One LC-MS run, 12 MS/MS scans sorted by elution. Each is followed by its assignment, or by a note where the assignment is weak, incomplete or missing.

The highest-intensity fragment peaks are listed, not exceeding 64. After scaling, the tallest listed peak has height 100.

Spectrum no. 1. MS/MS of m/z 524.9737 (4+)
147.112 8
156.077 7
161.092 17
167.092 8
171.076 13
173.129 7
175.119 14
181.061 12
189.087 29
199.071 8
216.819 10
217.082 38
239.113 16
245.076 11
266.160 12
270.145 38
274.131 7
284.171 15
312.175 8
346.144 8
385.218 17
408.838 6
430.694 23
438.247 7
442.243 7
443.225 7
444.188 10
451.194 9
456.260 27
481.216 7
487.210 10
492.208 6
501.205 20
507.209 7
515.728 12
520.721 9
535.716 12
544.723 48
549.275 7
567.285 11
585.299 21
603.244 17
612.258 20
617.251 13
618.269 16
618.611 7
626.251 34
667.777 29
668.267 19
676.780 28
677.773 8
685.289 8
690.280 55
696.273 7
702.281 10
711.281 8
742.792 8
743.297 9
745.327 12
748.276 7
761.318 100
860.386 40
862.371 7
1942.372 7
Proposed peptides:
1. DEYE(+57.02)RHNSYTC(+57.02)EATHK	0.35
2. DEYERH(+57.02)NSYTC(+57.02)EATHK	0.25
3. anything else	0.40
Assignments (top candidate): 544.723: b8²⁺; 217.082: a2; 626.251: b9²⁺; 667.777: b10-H2O²⁺; 676.780: b10²⁺; 456.260: y4; 585.299: y5; 501.205: b7²⁺; 668.267: b10-NH3²⁺; 385.218: y3; 618.269: y14³⁺; 239.113: int. TH; 284.171: y2; 617.251: b9-H2O²⁺; 745.327: y6; 535.716: b8-H2O²⁺; 266.160: y2-H2O; 245.076: b2; 567.285: y5-H2O; 444.188: b6²⁺; 520.721: precursor-NH3⁴⁺; 147.112: y1; 748.276: b11-NH3²⁺; 438.247: y4-H2O; 492.208: b7-H2O²⁺

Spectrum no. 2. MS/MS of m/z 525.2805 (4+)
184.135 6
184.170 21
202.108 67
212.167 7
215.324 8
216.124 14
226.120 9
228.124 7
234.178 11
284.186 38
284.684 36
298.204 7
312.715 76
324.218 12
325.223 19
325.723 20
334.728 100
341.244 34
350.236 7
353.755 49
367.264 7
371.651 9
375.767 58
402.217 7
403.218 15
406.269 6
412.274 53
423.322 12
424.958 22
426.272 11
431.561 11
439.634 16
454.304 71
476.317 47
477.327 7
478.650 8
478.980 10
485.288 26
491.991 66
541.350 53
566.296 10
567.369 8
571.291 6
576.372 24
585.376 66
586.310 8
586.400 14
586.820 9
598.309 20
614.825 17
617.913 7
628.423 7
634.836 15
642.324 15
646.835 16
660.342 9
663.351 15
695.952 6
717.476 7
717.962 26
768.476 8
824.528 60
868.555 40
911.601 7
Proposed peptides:
1. APQVYTIPPPKEQM(+57.02)AKDK	0.10
2. APQVYTIPPPKEQMAKD(+57.02)K	0.10
3. APQVYTIPPPKE(+57.02)QMAKDK	0.10
4. APQVYTIPPPKEQMAK(+57.02)DK	0.05
5. anything else	0.65
Assignments (top candidate): 614.825: y10²⁺; 663.351: y11²⁺; 642.324: b6-H2O; 566.296: y9²⁺; 660.342: b6

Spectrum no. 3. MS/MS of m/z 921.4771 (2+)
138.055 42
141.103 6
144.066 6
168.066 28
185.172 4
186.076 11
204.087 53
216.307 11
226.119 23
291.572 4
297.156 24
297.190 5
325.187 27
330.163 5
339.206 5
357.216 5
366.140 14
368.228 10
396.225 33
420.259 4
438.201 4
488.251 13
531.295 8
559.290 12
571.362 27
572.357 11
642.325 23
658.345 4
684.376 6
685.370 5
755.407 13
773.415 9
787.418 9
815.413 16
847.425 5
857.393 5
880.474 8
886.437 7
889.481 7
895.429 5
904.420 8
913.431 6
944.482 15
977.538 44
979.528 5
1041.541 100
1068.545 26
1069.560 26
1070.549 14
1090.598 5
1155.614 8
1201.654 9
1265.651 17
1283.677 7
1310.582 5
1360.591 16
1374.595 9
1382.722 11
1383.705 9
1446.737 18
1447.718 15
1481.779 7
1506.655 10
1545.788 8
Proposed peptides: no confident match

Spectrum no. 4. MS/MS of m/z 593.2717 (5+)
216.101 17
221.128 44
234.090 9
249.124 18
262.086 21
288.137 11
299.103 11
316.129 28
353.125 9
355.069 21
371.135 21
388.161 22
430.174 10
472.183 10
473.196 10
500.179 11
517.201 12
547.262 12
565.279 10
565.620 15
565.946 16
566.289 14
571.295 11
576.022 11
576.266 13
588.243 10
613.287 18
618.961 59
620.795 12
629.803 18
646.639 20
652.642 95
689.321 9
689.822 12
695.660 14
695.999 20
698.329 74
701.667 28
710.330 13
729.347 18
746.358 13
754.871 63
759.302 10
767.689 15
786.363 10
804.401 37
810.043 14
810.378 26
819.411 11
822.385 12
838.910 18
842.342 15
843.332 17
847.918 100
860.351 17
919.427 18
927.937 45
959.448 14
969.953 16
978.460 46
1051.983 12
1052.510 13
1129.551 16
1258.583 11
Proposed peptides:
1. SNWEAGNTFTC(+57.02)SVLHEGLHNHHTE(+57.02)K	0.25
2. SNWEAGNTFTC(+57.02)SVLHEGLHNH(+57.02)HTEK	0.20
3. SNWEAGNTFTC(+57.02)SVLHEGLHNHH(+57.02)TEK	0.20
4. anything else	0.35
Assignments (top candidate): 847.918: y14²⁺; 652.642: y16³⁺; 698.329: y11²⁺; 754.871: y12²⁺; 618.961: y15³⁺; 978.460: y16²⁺; 927.937: y15²⁺; 221.128: int. TF-CO; 804.401: y13²⁺; 316.129: int. WE; 701.667: y17³⁺; 388.161: b3; 262.086: int. TC(+57.02); 371.135: b3-NH3; 919.427: y15-NH3²⁺; 629.803: y10²⁺; 249.124: int. TF; 838.910: y14-H2O²⁺; 843.332: b8-NH3; 860.351: b8; 1129.551: y9; 969.953: y16-NH3²⁺; 565.620: y14³⁺; 842.342: b8-H2O; 959.448: y7; 746.358: y12-NH3²⁺; 517.201: b4; 689.822: y11-NH3²⁺; 620.795: y10-H2O²⁺; 822.385: y6; 1051.983: y17²⁺; 1258.583: y10; 500.179: b4-NH3; 288.137: int. WE-CO; 430.174: int. NWE; 565.279: y9²⁺; 759.302: b7; 588.243: b5; 689.321: y11-H2O²⁺; 234.090: int. TC(+57.02)-CO

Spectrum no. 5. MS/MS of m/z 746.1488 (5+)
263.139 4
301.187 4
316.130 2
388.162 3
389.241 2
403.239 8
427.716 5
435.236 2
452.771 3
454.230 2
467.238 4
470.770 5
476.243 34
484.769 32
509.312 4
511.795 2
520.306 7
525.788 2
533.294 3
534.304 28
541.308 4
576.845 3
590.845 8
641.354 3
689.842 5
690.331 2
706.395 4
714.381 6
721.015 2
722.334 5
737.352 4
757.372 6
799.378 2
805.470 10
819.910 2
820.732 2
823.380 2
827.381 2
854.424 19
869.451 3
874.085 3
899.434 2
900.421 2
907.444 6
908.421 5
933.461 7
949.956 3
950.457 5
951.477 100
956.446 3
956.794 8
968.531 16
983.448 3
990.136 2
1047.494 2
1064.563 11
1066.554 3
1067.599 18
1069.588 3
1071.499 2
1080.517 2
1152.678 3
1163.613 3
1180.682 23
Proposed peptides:
1. SNWEAGNTFTC(+57.02)SVLHEGLHNHHTEKS(+27.99)LSHSPGK	0.05
2. SNWEAGNTFTC(+57.02)SVLHEGLHNHHTEKSLS(+27.99)HSPGK	0.05
3. SNWEAGNTFTC(+57.02)SVLHEGLHNHHTEKSLSHS(+27.99)PGK	0.05
4. SNWEAGNTFTC(+57.02)SVLHEGLHNHHTEK(+27.99)SLSHSPGK	0.05
5. anything else	0.80
Assignments (top candidate): 951.477: y9-NH3; 476.243: y9-NH3²⁺; 484.769: y9²⁺; 968.531: y9; 907.444: y24³⁺; 263.139: y5²⁺; 301.187: y3; 956.446: y25³⁺; 388.162: b3; 1071.499: y19-H2O²⁺; 990.136: y26³⁺; 1080.517: y19²⁺; 823.380: y8-NH3; 316.130: int. WE

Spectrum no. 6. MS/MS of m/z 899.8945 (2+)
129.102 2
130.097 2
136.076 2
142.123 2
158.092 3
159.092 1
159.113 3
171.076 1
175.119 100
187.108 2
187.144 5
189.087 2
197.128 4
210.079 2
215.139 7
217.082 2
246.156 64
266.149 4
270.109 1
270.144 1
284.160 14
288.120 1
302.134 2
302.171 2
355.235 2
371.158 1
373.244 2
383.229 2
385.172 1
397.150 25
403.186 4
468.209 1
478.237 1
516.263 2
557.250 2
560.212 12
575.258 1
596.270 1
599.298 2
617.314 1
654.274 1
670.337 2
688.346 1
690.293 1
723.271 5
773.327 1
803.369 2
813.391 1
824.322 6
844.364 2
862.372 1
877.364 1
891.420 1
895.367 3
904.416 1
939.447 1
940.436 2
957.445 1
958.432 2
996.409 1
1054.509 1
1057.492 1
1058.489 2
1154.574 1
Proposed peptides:
1. ITSVDTADTATYYC(+47.98)AR	0.90
Assignments: 175.119: y1; 246.156: y2; 397.150: y3; 284.160: b3-H2O; 560.212: y4; 215.139: b2; 824.322: y6; 187.144: a2; 723.271: y5; 197.128: b2-H2O; 159.113: int. SV-CO; 895.367: y7; 158.092: y1-NH3; 302.171: b3; 187.108: int. SV; 670.337: b7-H2O; 1058.489: b11-H2O; 302.134: int. SVD; 136.076: immonium Y; 516.263: b5; 217.082: int. DT; 383.229: b4-H2O; 803.369: b8; 189.087: int. TS; 599.298: b6-H2O; 270.109: int. DTA-H2O; 288.120: int. DTA; 957.445: b10-H2O; 996.409: y8; 171.076: int. TS-H2O; 904.416: b9; 688.346: b7; 617.314: b6

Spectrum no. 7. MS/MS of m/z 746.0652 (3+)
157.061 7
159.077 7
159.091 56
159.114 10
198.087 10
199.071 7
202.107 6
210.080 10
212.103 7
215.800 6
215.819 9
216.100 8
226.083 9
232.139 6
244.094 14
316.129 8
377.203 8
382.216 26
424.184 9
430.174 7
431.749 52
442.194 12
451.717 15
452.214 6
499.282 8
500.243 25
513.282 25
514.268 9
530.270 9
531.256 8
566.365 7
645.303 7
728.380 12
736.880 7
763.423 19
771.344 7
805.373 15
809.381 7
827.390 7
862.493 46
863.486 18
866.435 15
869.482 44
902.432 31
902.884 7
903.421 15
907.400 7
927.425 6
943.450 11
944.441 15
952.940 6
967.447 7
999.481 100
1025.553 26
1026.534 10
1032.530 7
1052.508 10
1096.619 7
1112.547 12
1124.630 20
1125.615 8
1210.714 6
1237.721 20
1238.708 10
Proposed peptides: unidentified

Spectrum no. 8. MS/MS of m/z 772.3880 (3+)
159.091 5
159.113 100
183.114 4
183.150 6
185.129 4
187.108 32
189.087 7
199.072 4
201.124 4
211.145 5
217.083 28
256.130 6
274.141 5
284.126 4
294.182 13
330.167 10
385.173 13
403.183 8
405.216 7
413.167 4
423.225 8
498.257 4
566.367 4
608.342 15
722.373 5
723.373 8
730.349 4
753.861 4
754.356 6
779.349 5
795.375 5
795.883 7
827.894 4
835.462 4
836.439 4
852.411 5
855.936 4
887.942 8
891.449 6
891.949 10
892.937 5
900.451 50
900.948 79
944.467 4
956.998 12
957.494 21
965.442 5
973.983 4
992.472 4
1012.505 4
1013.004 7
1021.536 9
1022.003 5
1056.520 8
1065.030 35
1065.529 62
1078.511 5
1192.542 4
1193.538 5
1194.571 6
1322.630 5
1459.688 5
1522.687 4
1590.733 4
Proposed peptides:
1. SVSELPIM(+57.02)HQDWLNGKEFK	0.30
2. SVSELPIMHQD(+57.02)WLNGKEFK	0.30
3. SVSELPIMH(+57.02)QDWLNGKEFK	0.15
4. anything else	0.25
Assignments (top candidate): 159.113: a2; 900.948: y14²⁺ iso1; 1065.529: y17²⁺ iso1; 900.451: y14²⁺; 1065.030: y17²⁺; 187.108: b2; 217.083: int. SE; 957.494: y15²⁺ iso1; 608.342: y5; 294.182: y2; 385.173: b4-H2O; 956.998: y15²⁺; 891.949: y14-H2O²⁺ iso1; 330.167: int. SEL; 1056.520: y17-NH3²⁺; 423.225: y3; 403.183: b4; 189.087: int. SE-CO; 795.883: y12²⁺ iso1; 405.216: y3-H2O; 1013.004: y16-NH3²⁺; 256.130: b3-H2O; 891.449: y14-H2O²⁺; 183.150: int. LP-CO; 795.375: y12²⁺; 211.145: int. LP; 274.141: b3; 159.091: immonium W; 779.349: int. PIM(+57.02)HQD; 199.072: int. SE-H2O; 498.257: b5-H2O; 835.462: y7; 1012.505: y16-H2O²⁺

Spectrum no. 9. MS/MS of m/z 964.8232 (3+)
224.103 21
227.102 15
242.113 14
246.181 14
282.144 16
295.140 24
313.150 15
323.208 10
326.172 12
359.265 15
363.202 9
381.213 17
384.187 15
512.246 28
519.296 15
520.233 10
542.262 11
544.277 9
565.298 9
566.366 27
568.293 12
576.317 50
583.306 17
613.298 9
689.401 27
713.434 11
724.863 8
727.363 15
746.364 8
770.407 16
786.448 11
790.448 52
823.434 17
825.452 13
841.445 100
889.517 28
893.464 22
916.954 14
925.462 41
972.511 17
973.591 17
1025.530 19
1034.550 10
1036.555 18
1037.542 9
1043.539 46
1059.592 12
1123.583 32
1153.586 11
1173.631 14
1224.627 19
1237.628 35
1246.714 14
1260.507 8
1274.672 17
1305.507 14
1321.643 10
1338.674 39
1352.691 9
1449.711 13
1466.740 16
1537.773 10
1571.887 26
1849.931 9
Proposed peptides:
1. TTPPSVYP(+15.99)LAPGSAAQTNSM(+15.99)VTLGC(+57.02)LVK	0.75
2. anything else	0.25
Assignments: 790.448: y7; 576.317: y5; 1043.539: b10; 925.462: y18²⁺; 1338.674: y12; 1237.628: y11; 1123.583: y10; 889.517: y8; 512.246: int. PGSAAQ; 689.401: y6; 893.464: y18-CH4SO²⁺; 224.103: int. PGS-H2O; 1025.530: b10-H2O; 1036.555: y9; 1274.672: y12-CH4SO; 972.511: b9; 381.213: int. PPSV; 583.306: b6; 282.144: b3-H2O; 1466.740: y13; 519.296: y4; 313.150: int. APGS; 359.265: y3; 384.187: int. PGSAA; 246.181: y2; 242.113: int. PGS; 916.954: y18-NH3²⁺; 1173.631: y11-CH4SO; 1449.711: y13-NH3; 1059.592: y10-CH4SO; 1537.773: y14; 1321.643: y12-NH3; 565.298: b6-H2O; 544.277: int. PPSVY; 724.863: y13-H2O²⁺; 746.364: b7

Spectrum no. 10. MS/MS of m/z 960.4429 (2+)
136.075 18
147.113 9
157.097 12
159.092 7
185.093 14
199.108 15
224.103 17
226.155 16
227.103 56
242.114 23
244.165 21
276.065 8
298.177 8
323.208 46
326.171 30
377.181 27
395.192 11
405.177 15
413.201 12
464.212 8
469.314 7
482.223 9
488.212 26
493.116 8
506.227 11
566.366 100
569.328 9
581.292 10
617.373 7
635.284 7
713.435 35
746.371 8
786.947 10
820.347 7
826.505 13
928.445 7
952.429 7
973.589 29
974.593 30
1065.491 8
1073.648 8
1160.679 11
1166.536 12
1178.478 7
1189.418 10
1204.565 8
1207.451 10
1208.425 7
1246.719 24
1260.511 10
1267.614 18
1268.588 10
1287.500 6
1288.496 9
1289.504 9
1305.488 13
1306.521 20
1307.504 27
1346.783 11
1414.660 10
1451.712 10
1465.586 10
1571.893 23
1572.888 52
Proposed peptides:
1. (+26.02)-ASGYTFTTYWM(+15.99)HWVK	0.80
2. anything else	0.20
Assignments: 377.181: a4; 488.212: b5-H2O; 242.114: b3; 1267.614: y9; 136.075: immonium Y; 224.103: b3-H2O; 405.177: b4; 185.093: b2; 157.097: a2; 1166.536: y8; 506.227: b5; 1451.712: y11-CH4SO; 1414.660: y10; 147.113: y1; 569.328: y4; 1065.491: y7; 635.284: b6-H2O; 928.445: precursor-CH4SO²⁺; 159.092: immonium W

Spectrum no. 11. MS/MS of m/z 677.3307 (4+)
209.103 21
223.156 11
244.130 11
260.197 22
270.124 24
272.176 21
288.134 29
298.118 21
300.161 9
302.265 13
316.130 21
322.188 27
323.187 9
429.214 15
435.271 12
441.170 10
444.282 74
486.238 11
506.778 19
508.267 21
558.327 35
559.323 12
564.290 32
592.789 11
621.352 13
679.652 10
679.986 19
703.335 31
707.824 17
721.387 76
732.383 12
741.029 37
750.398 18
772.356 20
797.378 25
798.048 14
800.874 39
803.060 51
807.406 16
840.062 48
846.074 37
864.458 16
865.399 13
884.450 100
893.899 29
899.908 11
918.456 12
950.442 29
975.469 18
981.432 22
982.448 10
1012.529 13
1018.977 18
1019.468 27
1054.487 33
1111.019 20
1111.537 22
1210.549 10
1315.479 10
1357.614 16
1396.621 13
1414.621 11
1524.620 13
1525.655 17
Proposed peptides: no confident match

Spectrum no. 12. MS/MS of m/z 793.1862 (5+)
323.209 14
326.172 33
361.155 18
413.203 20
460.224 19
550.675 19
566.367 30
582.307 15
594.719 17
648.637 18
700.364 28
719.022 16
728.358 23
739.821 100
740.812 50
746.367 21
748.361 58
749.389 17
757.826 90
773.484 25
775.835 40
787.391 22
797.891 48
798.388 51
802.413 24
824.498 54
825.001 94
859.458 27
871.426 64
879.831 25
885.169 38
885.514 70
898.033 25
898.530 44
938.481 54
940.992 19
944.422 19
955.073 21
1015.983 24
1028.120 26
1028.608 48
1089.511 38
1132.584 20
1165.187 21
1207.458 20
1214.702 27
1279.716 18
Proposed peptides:
1. VTC(+57.02)VVVDISKDDPEVQFSW(+15.99)FVDDVEVHTAQTQPR	0.40
2. anything else	0.60
Assignments: 871.426: y15²⁺; 748.361: y13²⁺; 938.481: y8; 798.388: y14²⁺ iso1; 797.891: y14²⁺; 1089.511: y18²⁺; 326.172: int. PEV; 700.364: y6; 1015.983: y17²⁺; 460.224: b4; 361.155: b3; 648.637: y16³⁺

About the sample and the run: The sample comes from Mus musculus. The protein sample was treated with trypsin for digestion. Data were collected with HCD fragmentation on Q Exactive HF.